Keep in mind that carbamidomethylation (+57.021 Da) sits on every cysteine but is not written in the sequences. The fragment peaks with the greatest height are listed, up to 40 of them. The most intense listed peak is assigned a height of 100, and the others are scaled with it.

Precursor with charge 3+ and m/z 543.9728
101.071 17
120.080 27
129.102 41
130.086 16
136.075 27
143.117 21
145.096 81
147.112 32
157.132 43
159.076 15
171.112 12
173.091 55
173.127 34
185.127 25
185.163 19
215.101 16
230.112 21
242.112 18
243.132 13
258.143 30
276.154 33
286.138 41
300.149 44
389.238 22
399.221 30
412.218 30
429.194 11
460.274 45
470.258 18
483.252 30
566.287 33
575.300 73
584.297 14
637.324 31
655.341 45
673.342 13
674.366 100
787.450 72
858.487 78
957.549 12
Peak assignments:
147.112: y1
276.154: y2
389.238: y3
460.274: y4
575.300: y5
674.366: y6
787.450: y7
858.487: y8
957.549: y9
173.091: b2
673.342: b8
129.102: y1-H2O
130.086: y1-NH3
258.143: y2-H2O
242.112: b3-H2O
584.297: b7-H2O
655.341: b8-H2O
145.096: a2
143.117: AV-CO internal
157.132: AL-CO internal
159.076: AS internal
171.112: AV internal
185.127: AL internal
215.101: VD internal
230.112: TGA internal
243.132: LE internal
286.138: VDA internal
399.221: ALVD internal
429.194: DALE internal
Possible peptides:
#1 TASITGAAVALVDALEK (prob. 99%)
Molecular formula: C71H124N18O25; Mass error: -1.2 ppm; Explained intensity: 77%; Bond coverage: 10 of 16; Observed mass: 1628.897 Da

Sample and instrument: The sample was digested using trypsin. Which instrument? Q Exactive. These are deconvoluted peaks, so an ion of higher charge, the precursor included, can appear at its 1+ m/z.